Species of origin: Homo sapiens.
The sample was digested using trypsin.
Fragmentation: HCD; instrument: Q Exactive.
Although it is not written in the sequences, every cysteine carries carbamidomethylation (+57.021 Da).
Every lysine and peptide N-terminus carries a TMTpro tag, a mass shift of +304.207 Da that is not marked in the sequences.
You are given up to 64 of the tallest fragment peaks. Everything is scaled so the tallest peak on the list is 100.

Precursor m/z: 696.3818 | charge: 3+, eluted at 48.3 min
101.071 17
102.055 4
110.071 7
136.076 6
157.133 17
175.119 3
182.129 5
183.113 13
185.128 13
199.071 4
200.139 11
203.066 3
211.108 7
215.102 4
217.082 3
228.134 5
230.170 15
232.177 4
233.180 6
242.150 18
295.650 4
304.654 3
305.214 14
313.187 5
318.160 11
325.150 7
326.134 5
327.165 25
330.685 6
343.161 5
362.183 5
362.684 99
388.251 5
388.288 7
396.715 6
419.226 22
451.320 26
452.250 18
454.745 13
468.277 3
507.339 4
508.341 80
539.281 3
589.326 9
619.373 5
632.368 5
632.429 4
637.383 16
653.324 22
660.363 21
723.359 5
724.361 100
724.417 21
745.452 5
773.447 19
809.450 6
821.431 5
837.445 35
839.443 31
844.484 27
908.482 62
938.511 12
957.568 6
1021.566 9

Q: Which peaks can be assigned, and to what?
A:
451.320,y1
508.341,y2
637.383,y3
724.417,y4
839.443,y5
938.511,y6
452.250,b1
539.281,b2
653.324,b3
724.361,b4
837.445,b5
908.482,b6
1021.566,b7
619.373,y3-H2O
821.431,y5-H2O
589.326,b3-CH4SO
660.363,b4-CH4SO
773.447,b5-CH4SO
844.484,b6-CH4SO
957.568,b7-CH4SO
809.450,a5
157.133,int AL-CO
185.128,int AL
199.071,int SE-H2O
200.139,int QV-CO
203.066,int DS
215.102,int VD
217.082,int SE
228.134,int QV
242.150,int IQ
313.187,int AIQ
343.161,int QVD
101.071,immonium Q
102.055,immonium E
305.214,whole tag

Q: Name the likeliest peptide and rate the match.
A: M[+15.9949]SNALAIQVDSEGK
Confidence: 99%